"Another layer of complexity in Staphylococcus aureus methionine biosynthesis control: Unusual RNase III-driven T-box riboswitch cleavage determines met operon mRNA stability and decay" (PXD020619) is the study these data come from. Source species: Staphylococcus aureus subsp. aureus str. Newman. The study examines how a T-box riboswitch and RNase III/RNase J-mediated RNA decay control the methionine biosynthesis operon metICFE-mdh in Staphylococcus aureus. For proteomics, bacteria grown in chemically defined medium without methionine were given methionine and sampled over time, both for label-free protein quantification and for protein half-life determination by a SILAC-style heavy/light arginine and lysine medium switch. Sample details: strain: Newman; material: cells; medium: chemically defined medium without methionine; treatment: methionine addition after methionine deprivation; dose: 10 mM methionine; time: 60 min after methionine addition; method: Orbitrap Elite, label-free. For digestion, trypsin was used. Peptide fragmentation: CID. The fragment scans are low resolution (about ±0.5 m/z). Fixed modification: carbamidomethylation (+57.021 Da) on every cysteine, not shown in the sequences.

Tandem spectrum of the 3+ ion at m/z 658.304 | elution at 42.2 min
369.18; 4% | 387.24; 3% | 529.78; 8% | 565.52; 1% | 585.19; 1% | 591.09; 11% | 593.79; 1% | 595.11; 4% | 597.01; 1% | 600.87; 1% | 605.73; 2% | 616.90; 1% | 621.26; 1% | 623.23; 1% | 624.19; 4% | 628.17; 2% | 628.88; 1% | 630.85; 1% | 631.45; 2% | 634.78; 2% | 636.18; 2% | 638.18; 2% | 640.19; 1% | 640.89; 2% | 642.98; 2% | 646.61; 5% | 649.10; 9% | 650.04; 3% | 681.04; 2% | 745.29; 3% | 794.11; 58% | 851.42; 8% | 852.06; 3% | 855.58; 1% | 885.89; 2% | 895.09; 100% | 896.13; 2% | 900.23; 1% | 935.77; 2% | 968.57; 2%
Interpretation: ALSDPEFNEQYKEQM(+15.99)K (probable)
Chemical formula: C85H129N21O31S; Monoisotopic mass: 1971.8884 Da; Intensity explained: 76%; Cleavages seen: 5 of 15; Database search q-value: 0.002; From protein: Thymidylate synthase (thyA, A6QGX8); Residues: 111-126; Species: Staphylococcus aureus; Neutral mass: 1971.890 Da; Stretches of unproven order: E6-K16
Assigned peaks: 745.29 (y11++) | 794.11 (y12++ +P) | 529.78 (y12+++) | 851.42 (y13++ +D) | 895.09 (y14++ +S) | 634.78 (y15+++ +L) | 387.24 (b4) | 885.89 (y14-H2O++) | 591.09 (y14-H2O+++) | 369.18 (b4-H2O)